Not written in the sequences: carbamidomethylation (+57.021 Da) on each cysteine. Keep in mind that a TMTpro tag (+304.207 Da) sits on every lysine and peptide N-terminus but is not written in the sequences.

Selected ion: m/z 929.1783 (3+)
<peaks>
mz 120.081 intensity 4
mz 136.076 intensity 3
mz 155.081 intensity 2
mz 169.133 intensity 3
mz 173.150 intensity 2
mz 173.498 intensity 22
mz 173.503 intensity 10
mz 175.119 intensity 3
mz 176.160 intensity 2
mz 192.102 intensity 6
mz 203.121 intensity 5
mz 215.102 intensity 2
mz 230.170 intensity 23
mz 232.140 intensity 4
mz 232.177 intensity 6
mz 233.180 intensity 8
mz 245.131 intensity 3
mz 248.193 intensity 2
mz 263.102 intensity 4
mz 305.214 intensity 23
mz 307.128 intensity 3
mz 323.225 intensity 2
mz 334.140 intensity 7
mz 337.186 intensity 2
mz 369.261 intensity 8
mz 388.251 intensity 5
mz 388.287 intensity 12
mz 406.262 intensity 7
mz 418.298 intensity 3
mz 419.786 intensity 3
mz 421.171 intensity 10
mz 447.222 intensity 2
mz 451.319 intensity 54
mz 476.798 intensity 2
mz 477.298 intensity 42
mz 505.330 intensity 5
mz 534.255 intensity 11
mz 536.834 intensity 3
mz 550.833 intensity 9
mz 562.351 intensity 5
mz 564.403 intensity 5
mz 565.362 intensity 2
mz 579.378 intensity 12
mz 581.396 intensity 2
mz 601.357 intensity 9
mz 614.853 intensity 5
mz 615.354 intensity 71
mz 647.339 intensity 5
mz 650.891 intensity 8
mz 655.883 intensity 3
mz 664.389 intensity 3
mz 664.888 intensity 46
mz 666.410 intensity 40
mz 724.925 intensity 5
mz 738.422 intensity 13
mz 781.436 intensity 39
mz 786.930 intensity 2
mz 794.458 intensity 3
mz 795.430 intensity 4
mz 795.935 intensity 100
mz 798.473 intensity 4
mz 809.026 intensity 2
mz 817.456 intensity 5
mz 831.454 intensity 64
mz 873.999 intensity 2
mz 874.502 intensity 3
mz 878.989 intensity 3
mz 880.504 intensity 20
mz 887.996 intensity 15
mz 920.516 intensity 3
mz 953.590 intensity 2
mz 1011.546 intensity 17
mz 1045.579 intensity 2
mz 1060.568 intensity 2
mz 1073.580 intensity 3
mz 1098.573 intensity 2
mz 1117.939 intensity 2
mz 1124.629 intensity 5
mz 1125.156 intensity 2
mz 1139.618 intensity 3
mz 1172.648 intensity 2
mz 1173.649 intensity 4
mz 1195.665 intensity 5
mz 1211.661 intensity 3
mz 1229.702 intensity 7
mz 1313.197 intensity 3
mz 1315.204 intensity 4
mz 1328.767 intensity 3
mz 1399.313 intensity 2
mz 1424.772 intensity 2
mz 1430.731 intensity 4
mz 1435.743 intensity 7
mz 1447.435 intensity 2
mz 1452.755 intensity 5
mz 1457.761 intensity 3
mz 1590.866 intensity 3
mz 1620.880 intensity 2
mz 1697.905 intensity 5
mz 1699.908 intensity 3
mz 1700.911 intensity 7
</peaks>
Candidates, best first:
  KTDFEVFDALMVDSQK, 0.99
Mods: only the fixed ones
Molecular formula: C107[13C]21H204N22[15N]6O37S
Theoretical neutral mass: 2784.5190 Da
Explained intensity: 68%
Source protein: 5'-AMP-activated protein kinase subunit beta-1 (Prkab1, P80386)
Location: 157-172
Neutral mass: 2784.513 Da
Stretches of unproven order: none
Peak labels: 795.935 -> b8^2 | 615.354 -> b5^2 | 831.454 -> b9^2 | 451.319 -> y1 | 664.888 -> b6^2 | 477.298 -> b3^2 | 666.410 -> y3 | 781.436 -> y4 | 305.214 -> whole tag | 880.504 -> y5 | 1011.546 -> y6 | 887.996 -> b10^2 | 738.422 -> b7^2 | 579.378 -> y2 | 550.833 -> b4^2 | 369.261 -> b1^2 | 1229.702 -> b5 | 334.140 -> internal-FDA | 1124.629 -> y7 | 647.339 -> y9-NH3^2 | 1195.665 -> y8 | 562.351 -> y2-NH3 | 263.102 -> internal-DF | 120.081 -> imm(F) | 1590.866 -> b8 | 419.786 -> b2^2 | 1457.761 -> y10 | 878.989 -> b10-H2O^2 | 1328.767 -> b6 | 655.883 -> b6-H2O^2 | 245.131 -> internal-LM | 953.590 -> b3 | 1060.568 -> b13^2 | 447.222 -> internal-FDAL | 786.930 -> b8-H2O^2 | 215.102 -> internal-VD

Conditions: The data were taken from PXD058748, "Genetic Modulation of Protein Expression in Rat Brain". The material is from Rattus norvegicus. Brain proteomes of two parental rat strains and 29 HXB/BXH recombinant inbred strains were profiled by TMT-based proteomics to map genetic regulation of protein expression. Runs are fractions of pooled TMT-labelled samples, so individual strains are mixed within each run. The sample: material: whole brain. Digest: trypsin. Recorded with HCD fragmentation (instrument: Orbitrap Fusion).